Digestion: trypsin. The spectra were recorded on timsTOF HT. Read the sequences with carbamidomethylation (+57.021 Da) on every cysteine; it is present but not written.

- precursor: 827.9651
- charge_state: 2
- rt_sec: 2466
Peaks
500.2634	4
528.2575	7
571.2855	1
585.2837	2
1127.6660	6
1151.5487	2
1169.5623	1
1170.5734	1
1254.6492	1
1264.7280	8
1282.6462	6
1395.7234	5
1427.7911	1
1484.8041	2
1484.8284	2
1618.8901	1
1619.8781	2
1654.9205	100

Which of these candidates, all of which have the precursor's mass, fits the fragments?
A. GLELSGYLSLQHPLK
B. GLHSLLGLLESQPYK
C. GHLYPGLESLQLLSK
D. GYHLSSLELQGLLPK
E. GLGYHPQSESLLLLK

E fits best. The b and y ion matches total 3 for A, 1 for B, 0 for C, 0 for D and 9 for E.

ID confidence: 0.99
Annotation: a5 500.2634, b5 528.2575, b11^2 585.2837, y10 1127.6660, b11-H2O 1151.5487, b11 1169.5623, b11 M+1 1170.5734, a12 1254.6492, y11 1264.7280, b12 1282.6462, b13 1395.7234, y12 1427.7911, y13 1484.8041, precursor 1654.9205